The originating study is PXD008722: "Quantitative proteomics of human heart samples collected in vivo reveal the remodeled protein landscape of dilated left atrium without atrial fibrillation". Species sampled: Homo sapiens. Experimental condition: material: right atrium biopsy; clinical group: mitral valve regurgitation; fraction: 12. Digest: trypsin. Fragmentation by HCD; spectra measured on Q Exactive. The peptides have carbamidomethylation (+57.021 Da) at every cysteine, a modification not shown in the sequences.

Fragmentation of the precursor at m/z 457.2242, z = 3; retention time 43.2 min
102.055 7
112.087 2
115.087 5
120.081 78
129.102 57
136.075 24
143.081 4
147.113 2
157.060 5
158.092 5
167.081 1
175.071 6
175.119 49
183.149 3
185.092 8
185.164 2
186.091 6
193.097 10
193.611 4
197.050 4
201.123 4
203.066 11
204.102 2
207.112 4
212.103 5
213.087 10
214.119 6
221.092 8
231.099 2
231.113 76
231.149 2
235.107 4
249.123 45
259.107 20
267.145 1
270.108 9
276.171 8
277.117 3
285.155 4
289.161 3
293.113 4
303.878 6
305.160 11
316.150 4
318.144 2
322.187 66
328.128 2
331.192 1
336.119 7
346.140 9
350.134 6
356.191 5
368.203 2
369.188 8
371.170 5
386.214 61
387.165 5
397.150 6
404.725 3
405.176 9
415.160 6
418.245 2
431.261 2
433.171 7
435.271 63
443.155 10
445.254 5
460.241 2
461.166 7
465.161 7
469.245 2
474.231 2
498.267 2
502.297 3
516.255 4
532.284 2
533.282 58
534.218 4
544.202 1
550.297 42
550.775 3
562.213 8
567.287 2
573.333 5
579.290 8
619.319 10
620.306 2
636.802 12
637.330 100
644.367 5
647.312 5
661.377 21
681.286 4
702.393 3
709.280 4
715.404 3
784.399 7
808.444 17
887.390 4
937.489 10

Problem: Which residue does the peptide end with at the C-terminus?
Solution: R, that is, arginine.

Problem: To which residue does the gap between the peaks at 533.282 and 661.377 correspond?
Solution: The spacing of 128.095 matches lysine (K), whose residue mass is 128.095.

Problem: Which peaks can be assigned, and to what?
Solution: 175.119 y1 | 289.161 y2 | 386.214 y3 | 193.611 y3²⁺ | 533.282 y4 | 267.145 y4²⁺ | 661.377 y5 | 331.192 y5²⁺ | 808.444 y6 | 404.725 y6²⁺ | 937.489 y7 | 469.245 y7²⁺ | 550.775 y8²⁺ | 579.290 y9²⁺ | 636.802 y10²⁺ | 213.087 b2 | 270.108 b3 | 433.171 b4 | 562.213 b5 | 709.280 b6 | 158.092 y1-NH3 | 368.203 y3-H2O | 369.188 y3-NH3 | 516.255 y4-NH3 | 460.241 y7-H2O²⁺ | 415.160 b4-H2O | 544.202 b5-H2O | 185.092 a2 | 405.176 a4 | 534.218 a5 | 681.286 a6 | 336.119 internal-DGY | 350.134 internal-GYE | 465.161 internal-DGYE | 102.055 immonium E | 112.087 immonium R-NH3 | 120.081 immonium F | 136.075 immonium Y

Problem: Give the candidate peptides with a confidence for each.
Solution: PDGYEFKFPNR [near certain, 99%]

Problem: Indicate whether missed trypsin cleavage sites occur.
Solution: 1: after K7.